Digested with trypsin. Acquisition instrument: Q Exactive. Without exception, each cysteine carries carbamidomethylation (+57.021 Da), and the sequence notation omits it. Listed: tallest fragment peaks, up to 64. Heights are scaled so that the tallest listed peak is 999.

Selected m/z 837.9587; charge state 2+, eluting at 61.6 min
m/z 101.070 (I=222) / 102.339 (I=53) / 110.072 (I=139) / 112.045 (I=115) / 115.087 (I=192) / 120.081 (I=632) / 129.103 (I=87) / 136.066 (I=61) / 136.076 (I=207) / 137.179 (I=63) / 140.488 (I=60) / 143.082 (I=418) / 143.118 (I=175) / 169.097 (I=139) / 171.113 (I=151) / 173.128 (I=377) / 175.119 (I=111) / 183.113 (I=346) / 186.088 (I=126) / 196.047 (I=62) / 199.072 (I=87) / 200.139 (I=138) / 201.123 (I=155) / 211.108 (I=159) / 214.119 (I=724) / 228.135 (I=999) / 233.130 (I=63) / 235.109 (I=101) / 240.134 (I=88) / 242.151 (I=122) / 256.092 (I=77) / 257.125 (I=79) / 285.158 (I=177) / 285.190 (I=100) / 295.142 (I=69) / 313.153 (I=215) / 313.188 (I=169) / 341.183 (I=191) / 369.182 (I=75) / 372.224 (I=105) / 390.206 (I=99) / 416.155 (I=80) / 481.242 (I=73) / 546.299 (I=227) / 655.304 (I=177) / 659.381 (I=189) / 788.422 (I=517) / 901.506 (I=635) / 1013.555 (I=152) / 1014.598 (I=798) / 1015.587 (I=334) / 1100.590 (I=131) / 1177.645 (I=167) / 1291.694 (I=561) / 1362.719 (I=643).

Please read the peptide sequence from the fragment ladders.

Precursor: m/z 837.9587; charge: 2+; neutral mass: 1673.903 Da.

Here is the y series, read from the C-terminus and starting from water plus a proton (19.018):
y1 175.119: +156.101 = R
y3 390.206: +215.087 = a gap that could be N + T, or Q + S
y? 546.299: +156.093 = a gap that could be R, or G + V
y? 659.381: +113.082 = L/I
y? 788.422: +129.041 = E
y? 901.506: +113.084 = L/I
y? 1014.598: +113.092 = L/I
y? 1177.645: +163.047 = Y
y? 1291.694: +114.049 = N
y? 1362.719: +71.025 = A
Mass difference, last y ion to MH+: 312.19 = maybe R + R

b series, read from the N-terminus, beginning at a proton (1.007):
b2 143.082: +142.075 = maybe A + A
b3 214.119: +71.037 = A
b4 313.188: +99.069 = V

From these steps alone: [gap 142.075]AVANYLLEL[gap 156.093][gap 215.087]R. I and L are not distinguished.

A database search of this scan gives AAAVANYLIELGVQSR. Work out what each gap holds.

142.075 Da is AA, whose residues add up to 142.074.
156.093 Da is GV, whose residues add up to 156.090.
215.087 Da is QS, whose residues add up to 215.091.
The peptide's calculated mass is 1673.910 Da.

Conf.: 90%
Assigned peaks: Q immonium (101.07) | a2 (115.09) | Y immonium (136.08) | b2 (143.08) | internal AV-CO (143.12) | internal AV (171.11) | y1 (175.12) | internal AN (186.09) | internal VQ-CO (200.14) | b3 (214.12) | internal VQ (228.14) | internal AAV (242.15) | a4 (285.19) | b4 (313.19) | y3 (390.21) | b6-NH3 (481.24) | y5 (546.30) | y6 (659.38) | y7 (788.42) | y8 (901.51) | y9 (1014.60) | y10 (1177.65) | y11 (1291.69) | y12 (1362.72)